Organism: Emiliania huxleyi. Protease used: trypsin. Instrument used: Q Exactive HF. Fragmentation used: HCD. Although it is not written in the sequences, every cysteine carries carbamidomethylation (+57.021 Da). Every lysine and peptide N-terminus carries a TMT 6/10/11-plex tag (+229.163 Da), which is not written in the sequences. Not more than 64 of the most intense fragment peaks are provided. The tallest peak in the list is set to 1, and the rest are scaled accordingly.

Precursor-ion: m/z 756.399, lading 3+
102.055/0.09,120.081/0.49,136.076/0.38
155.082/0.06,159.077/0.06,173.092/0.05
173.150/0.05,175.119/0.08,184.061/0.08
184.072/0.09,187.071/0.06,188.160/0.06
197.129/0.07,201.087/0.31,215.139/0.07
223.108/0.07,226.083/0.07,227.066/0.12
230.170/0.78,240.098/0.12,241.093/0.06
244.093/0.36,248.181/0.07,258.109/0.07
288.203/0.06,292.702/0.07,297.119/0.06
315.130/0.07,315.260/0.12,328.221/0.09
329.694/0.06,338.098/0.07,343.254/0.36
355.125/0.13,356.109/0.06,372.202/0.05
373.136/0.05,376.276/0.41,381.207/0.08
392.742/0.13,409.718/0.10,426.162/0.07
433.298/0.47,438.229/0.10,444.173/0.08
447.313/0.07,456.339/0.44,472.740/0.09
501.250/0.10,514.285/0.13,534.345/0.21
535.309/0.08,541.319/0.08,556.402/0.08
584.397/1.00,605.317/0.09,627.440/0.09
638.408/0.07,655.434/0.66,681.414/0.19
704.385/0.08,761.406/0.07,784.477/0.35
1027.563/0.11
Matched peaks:
m/z 120.081: Imm-F
m/z 136.076: Imm-Y
m/z 230.170: cleaved tag
m/z 376.276: y1
m/z 433.298: y2
m/z 534.345: y3
m/z 541.319: b3-CH4SO
m/z 605.317: b3
m/z 681.414: y4
m/z 704.385: b4
m/z 761.406: b5
Peptide matches:
1) M[Oxidation]LDVGGGSGAFSYVFTGK [fairly high]
Mods: oxidation on M1
Formula: C97[13C]8H161N21[15N]2O30S
Calculated mass: 2266.1710 Da
Explained intensity: 31%
Bonds covered: 7 of 17
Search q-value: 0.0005